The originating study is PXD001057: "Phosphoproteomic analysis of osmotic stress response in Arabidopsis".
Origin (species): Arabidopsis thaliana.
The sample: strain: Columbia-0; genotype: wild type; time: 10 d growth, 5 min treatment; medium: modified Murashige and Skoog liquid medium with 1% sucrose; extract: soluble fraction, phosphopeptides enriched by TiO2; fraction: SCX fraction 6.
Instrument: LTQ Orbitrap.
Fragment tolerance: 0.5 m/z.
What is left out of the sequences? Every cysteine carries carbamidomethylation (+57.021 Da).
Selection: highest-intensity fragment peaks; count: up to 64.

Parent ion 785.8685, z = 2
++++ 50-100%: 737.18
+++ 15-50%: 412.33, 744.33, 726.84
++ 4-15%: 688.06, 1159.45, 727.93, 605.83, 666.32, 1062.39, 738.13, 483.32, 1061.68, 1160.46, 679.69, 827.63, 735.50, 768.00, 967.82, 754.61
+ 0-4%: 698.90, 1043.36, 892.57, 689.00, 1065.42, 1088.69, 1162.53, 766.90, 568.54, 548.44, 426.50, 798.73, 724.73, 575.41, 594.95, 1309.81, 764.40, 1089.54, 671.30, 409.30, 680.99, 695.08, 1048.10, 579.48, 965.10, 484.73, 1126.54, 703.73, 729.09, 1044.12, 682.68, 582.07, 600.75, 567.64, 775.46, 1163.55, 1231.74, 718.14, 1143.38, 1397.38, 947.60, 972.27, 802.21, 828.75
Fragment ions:
  412.33 y4
  483.32 y5 +A
  827.63 y9
  1065.42 y11 +S[+79.9663]A
  1162.53 y12 +P
  409.30 b3 +IKS[+79.9663]
  744.33 b6 +PS[+79.9663]A
  1159.45 b11
  1231.74 y13-H3PO4
  575.41 b5-H3PO4
  1061.68 b11-H3PO4
  737.18 precursor-H3PO4²⁺
  828.75 y9+i
  1160.46 b11+i
  1163.55 y12+i
Top hit: IKS[+79.9663]PS[+79.9663]ATTAAAPPAK
Conf.: 0.95
Theoretical neutral mass: 1569.7205 Da | Error: +1.2 ppm | Cleavages seen: 5 of 14 | Protein match: Probable transcription factor At1g61730 (At1g61730, Q9SYA9) | Stretches of unproven order: I1-S3, S5-A6, T7-A10, P12-K15